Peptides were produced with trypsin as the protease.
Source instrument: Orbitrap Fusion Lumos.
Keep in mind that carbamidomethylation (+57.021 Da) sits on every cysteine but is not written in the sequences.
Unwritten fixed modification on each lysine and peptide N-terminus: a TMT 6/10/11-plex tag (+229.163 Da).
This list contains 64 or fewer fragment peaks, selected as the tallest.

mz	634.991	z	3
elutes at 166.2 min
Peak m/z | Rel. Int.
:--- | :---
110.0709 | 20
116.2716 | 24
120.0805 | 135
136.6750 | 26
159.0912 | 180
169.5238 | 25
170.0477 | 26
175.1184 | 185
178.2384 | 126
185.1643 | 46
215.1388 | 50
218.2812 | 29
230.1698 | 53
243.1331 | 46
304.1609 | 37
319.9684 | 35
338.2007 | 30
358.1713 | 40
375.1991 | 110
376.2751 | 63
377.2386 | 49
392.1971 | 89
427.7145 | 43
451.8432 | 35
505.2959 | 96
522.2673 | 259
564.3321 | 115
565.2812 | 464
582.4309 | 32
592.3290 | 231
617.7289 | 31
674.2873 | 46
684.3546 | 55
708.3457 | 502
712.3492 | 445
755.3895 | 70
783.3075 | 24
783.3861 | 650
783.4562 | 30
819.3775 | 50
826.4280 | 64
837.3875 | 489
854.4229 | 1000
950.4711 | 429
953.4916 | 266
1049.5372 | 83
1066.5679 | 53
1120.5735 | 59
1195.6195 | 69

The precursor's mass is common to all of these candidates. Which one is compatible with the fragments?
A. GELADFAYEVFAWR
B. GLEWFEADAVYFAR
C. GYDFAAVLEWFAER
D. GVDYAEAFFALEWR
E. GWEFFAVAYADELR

Answer: C
The b and y ions that match come to 1 for A, 1 for B, 16 for C, 1 for D and 2 for E.

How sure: very strong, 99%
Peak annotations: immonium F at 120.0805 | immonium W at 159.0912 | y1+ at 175.1184 | LE-CO internal at 215.1388 | tag ion at 230.1698 | LE internal at 243.1331 | y2+ at 304.1609 | y3-NH3+ at 358.1713 | y3+ at 375.1991 | y4+ at 522.2673 | b3+ at 565.2812 | a4+ at 684.3546 | y5+ at 708.3457 | b4+ at 712.3492 | a5+ at 755.3895 | b5+ at 783.3861 | y6-H2O+ at 819.3775 | a6+ at 826.4280 | y6+ at 837.3875 | b6+ at 854.4229 | y7+ at 950.4711 | b7+ at 953.4916 | y8+ at 1049.5372 | b8+ at 1066.5679 | y9+ at 1120.5735 | b9+ at 1195.6195